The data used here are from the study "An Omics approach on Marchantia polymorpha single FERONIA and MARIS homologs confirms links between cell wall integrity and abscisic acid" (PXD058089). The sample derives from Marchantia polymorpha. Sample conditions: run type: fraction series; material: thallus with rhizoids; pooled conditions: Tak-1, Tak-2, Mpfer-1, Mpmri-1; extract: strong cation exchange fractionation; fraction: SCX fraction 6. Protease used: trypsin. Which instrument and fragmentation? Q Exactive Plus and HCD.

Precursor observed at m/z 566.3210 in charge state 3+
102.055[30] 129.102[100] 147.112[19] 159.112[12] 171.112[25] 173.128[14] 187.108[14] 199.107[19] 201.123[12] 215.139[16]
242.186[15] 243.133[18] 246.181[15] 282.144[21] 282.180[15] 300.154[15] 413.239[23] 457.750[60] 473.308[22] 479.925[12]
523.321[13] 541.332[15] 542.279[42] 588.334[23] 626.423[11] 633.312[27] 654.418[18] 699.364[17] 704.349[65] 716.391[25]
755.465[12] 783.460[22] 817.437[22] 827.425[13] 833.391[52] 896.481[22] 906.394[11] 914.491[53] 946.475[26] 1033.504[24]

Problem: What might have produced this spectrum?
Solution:
  KIPTTLEPTQDGAVVK: confident

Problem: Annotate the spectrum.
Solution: 102.055 Imm-E | 129.102 y1-18 | 147.112 y1 | 173.128 y3(2+) | 242.186 b2 | 246.181 y2 | 282.144 internal PTT-18 | 300.154 internal PTT | 413.239 internal IPTT | 457.750 y9(2+) | 473.308 y5 | 523.321 b5-18 | 541.332 b5 | 542.279 internal PTTLE | 588.334 y6 | 626.423 a6 | 654.418 b6 | 699.364 y7-17 | 716.391 y7 | 755.465 a7 | 783.460 b7 | 817.437 y8 | 896.481 y9-18 | 914.491 y9
Another precursor seems to contribute: VSLEAC(cam)VQAR [z=2] - 187.108 b2 | 633.312 y5 | 704.349 y6 | 833.391 y7 | 946.475 y8 | 1033.504 y9